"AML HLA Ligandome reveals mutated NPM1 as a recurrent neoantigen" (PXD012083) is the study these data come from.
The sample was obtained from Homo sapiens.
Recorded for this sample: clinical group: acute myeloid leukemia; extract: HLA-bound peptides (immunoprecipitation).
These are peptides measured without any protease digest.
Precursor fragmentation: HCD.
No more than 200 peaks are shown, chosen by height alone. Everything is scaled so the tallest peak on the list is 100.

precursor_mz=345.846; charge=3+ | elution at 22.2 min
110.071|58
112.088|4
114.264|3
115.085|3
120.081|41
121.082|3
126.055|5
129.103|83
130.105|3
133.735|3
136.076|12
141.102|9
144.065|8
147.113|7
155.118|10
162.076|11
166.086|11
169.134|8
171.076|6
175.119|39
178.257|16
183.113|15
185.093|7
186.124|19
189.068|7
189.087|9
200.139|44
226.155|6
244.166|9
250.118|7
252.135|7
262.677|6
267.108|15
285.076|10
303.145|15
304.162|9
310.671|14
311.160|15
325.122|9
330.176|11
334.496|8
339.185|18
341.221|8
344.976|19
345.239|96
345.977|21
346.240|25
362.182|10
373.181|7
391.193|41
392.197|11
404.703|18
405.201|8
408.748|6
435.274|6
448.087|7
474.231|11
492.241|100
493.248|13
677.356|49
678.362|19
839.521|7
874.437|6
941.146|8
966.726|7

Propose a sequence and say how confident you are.
NLMGKTSER, probability 99%

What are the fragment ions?
m/z 492.241: y4
m/z 677.356: y6
m/z 200.139: a2
m/z 391.193: y3
m/z 175.119: y1
m/z 186.124: int. GK
m/z 678.362: y6 M+1
m/z 404.703: y7^2+
m/z 339.185: y6^2+
m/z 310.671: y5^2+
m/z 493.248: y4 M+1
m/z 474.231: y4-18
m/z 330.176: y6-18^2+
m/z 392.197: y3 M+1
m/z 189.087: int. TS
m/z 304.162: y2
m/z 405.201: y7^2+ M+1
m/z 373.181: y3-18
m/z 189.068: int. MG
m/z 171.076: int. TS-18
m/z 112.088: Imm-R-17

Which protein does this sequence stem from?
Transcription factor 12 (TCF12, Q99081), residues 106 to 114.

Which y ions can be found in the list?
y1, y2, y3, y4, y5, y6 and y7.

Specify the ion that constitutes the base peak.
The m/z 492.241 peak is y4, meaning the last 4 residues (TSER), charge 1+.

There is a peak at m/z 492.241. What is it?
The peak at m/z 492.241 is assigned to y4, which represents the last 4 residues (TSER), charge 1+.